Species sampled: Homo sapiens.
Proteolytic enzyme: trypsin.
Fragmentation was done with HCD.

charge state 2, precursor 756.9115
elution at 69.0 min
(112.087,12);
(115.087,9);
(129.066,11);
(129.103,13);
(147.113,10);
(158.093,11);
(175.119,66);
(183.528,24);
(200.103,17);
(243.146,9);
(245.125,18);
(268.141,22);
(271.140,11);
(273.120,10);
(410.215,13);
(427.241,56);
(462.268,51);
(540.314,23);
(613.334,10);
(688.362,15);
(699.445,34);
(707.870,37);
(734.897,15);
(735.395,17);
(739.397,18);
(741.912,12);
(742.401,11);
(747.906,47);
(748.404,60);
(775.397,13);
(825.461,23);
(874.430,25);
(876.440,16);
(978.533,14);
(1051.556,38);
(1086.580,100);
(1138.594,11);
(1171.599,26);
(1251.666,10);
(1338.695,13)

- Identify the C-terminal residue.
  R, arginine.

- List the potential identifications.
  AAGARPLTSPESLSR [near certain]

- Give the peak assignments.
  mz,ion
1086.580,y(10)
175.119,y(1)
748.404,precursor-NH3++
427.241,b(5)
462.268,y(4)
747.906,precursor-H2O++
1051.556,b(11)
825.461,b(9)
245.125,y(2)-NH3
200.103,b(3)
876.440,y(8)
688.362,y(6)
1338.695,b(14)
410.215,b(5)-NH3
775.397,y(7)
112.087,Imm-R-NH3
1138.594,b(12)
129.066,internal AG
271.140,b(4)
158.093,y(1)-NH3
613.334,y(11)-NH3++
1251.666,b(13)
243.146,a(4)
115.087,a(2)

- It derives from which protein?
  Large proline-rich protein BAG6 (BAG6, P46379), residues 1073 to 1087.

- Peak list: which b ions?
  b3, b4, b5, b9, b11, b12, b13 and b14.

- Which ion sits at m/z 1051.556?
  m/z 1051.556 is identified as b(11), representing the first 11 residues (AAGARPLTSPE), charge 1+.

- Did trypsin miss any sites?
  No missed cleavages.